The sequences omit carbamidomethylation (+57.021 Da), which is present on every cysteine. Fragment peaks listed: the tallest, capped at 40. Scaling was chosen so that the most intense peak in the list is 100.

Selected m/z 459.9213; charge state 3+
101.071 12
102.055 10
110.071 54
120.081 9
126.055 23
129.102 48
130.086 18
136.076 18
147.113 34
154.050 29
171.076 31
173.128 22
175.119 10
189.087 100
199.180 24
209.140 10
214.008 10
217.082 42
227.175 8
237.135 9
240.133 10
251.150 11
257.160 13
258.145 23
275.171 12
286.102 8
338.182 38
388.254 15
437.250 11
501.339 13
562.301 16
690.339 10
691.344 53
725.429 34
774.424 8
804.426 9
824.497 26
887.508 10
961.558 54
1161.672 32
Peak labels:
| m/z | ion |
|---|---|
| 147.113 | y1 |
| 275.171 | y2 |
| 388.254 | y3 |
| 501.339 | y4 |
| 725.429 | y6 |
| 824.497 | y7 |
| 961.558 | y8 |
| 1161.672 | y10 |
| 217.082 | b2 |
| 129.102 | y1-18 |
| 130.086 | y1-17 |
| 257.160 | y2-18 |
| 258.145 | y2-17 |
| 286.102 | b3-18 |
| 189.087 | a2 |
| 199.180 | int(LL-28) |
| 209.140 | int(HV-28) |
| 227.175 | int(LL) |
| 237.135 | int(HV) |
| 251.150 | int(LH) |
| 338.182 | int(SLH) |
| 437.250 | int(SLHV) |
| 101.071 | Q immonium |
| 102.055 | E immonium |
| 110.071 | H immonium |
Hits:
* SESLHVSHLLQK (very strong)
Monoisotopic mass: 1376.7412 Da; Error: +0.6 ppm; Cleavages seen: 8 of 11; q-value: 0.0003; Measured neutral mass: 1376.742 Da

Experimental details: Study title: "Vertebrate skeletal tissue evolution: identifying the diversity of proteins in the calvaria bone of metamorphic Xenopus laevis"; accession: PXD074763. This one is from Xenopus laevis. The study characterises the protein composition of calvaria (frontoparietal) bone from metamorphic Xenopus laevis tadpoles, to compare variation between sister proteins produced by gene duplication. Bone matrix proteins were extracted sequentially with guanidine (E1) and then EDTA (E2) and analysed by shotgun proteomics. The sample: material: calvaria bone (frontoparietal); time: stage NF60 (metamorphic tadpole). Digest: trypsin. Measurements were performed with Q Exactive HF-X as the instrument. The peak lists were processed by MaxQuant, which moves fragments of known charge to their 1+ m/z.